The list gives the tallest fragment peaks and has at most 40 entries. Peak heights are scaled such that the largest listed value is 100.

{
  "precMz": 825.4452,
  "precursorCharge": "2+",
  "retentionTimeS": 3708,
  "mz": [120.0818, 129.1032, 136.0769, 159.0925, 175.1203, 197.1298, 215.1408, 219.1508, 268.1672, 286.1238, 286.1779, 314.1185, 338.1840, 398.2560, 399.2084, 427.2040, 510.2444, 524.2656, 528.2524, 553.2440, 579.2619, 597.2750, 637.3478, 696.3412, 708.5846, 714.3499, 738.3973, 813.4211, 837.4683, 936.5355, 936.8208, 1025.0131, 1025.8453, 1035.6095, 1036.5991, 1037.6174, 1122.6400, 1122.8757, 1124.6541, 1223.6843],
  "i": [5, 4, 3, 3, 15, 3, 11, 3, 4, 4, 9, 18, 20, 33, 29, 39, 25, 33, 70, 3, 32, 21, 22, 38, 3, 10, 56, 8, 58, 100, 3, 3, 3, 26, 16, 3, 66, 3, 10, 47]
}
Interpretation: (pyro)-QMALTSVVVTLWYR (prob. 99%)
Chemical formula: C77H120N18O20S
Intensity explained: 85%
Source protein: Cyclin-dependent kinase 6 (CDK6, Q00534)
Taxon: Homo sapiens
Precursor neutral mass: 1648.876 Da
Order taken from the database: Q1-A3
Explained peaks:
* 175.1203 = y1 +R
* 338.1840 = y2 +Y
* 524.2656 = y3 +W
* 637.3478 = y4 +L
* 738.3973 = y5 +T
* 837.4683 = y6 +V
* 936.5355 = y7 +V
* 1035.6095 = y8 +V
* 1122.6400 = y9 +S
* 1223.6843 = y10 +T
* 314.1185 = b3 +(pyro)-QMA
* 427.2040 = b4 +L
* 528.2524 = b5 +T
* 714.3499 = b7 +SV
* 813.4211 = b8 +V
* 510.2444 = b5-H2O
* 597.2750 = b6-H2O
* 696.3412 = b7-H2O
* 286.1238 = a3
* 399.2084 = a4
* 197.1298 = LT-H2O internal
* 215.1408 = LT internal
* 268.1672 = ALT-H2O internal
* 286.1779 = ALT internal
* 136.0769 = Imm-Y
* 159.0925 = Imm-W

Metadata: Organism(s): Homo sapiens. The peptide ions were fragmented by HCD.